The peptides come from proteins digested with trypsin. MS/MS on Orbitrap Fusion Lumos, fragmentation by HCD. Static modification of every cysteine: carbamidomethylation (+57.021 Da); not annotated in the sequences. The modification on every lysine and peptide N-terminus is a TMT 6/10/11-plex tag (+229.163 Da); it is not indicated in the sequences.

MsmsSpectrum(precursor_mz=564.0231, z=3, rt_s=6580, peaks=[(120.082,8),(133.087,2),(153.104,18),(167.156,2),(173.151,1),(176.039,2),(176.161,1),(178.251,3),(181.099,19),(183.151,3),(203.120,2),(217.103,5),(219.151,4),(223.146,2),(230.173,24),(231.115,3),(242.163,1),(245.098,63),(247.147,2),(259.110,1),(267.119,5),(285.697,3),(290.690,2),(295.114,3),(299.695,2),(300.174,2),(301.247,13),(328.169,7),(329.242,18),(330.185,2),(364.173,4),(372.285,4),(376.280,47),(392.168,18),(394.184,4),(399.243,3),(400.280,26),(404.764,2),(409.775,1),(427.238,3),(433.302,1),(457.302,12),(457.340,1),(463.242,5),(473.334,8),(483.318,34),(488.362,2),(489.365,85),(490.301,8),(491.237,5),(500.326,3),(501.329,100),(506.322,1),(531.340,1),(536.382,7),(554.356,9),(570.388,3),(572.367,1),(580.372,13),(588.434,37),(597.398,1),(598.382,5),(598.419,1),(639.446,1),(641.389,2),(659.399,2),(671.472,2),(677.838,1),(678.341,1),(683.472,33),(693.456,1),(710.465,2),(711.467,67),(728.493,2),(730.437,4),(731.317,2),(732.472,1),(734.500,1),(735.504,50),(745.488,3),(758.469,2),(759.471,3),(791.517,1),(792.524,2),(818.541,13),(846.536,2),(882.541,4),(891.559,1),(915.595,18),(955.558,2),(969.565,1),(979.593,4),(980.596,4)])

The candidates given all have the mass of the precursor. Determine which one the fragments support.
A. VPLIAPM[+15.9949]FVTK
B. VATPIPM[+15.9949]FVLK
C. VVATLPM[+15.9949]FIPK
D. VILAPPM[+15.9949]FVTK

Option: B; peptide: VATPIPM[+15.9949]FVLK. The counts of b and y ions that match are 2 for A, 13 for B, 3 for C and 2 for D.

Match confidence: high
Peaks accounted for: 501.329 = b3; 489.365 = y2; 711.467 = b5; 245.098 = PM[+15.9949] internal; 735.504 = y4; 376.280 = y1; 588.434 = y3; 483.318 = b3-H2O; 683.472 = a5; 400.280 = b2; 230.173 = cleaved tag; 915.595 = y6-CH4SO; 392.168 = PM[+15.9949]F internal; 329.242 = b1; 818.541 = y5-CH4SO; 301.247 = a1; 580.372 = b4-H2O; 473.334 = a3; 490.301 = y6 2+; 120.082 = Imm-F; 267.119 = M[+15.9949]F-CO internal; 217.103 = PM[+15.9949]-CO internal; 491.237 = PM[+15.9949]FV internal; 598.382 = b4; 882.541 = y5; 219.151 = FV-CO internal; 394.184 = M[+15.9949]FV internal; 372.285 = a2; 980.596 = y6 isotope; 979.593 = y6; 295.114 = M[+15.9949]F internal; 570.388 = a4; 955.558 = b7; 247.147 = FV internal; 891.559 = b7-CH4SO; 693.456 = b5-H2O